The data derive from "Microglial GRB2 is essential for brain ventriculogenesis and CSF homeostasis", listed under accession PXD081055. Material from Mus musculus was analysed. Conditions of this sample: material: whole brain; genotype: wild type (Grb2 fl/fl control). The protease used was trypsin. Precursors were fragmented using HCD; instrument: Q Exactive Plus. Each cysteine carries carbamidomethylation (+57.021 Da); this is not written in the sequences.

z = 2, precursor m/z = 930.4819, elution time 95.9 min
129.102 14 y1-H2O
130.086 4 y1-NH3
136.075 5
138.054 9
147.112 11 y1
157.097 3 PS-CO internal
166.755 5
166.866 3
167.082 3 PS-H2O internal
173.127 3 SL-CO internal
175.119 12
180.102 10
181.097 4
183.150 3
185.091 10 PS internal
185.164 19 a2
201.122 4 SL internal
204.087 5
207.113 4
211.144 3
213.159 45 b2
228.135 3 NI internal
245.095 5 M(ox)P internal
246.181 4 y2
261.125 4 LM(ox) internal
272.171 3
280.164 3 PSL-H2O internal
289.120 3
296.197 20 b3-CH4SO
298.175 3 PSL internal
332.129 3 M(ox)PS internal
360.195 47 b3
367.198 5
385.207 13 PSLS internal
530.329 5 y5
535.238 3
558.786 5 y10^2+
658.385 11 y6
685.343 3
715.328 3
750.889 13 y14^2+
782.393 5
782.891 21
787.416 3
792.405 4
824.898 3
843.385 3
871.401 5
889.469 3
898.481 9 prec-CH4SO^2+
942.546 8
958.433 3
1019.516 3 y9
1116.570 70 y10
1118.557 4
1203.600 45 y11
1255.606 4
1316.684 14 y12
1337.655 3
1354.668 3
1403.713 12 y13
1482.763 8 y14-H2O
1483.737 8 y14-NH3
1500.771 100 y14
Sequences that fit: {"VLM(ox)PSLSPTMEQGNIVK": "confident, 99%"}
PTMs: oxidation on M3
Molecular formula: C80H138N20O26S2
Monoisotopic mass: 1858.9533 Da
Mass error: -2.2 ppm
Bond coverage: 11 of 16
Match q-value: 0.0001
Species: Mus musculus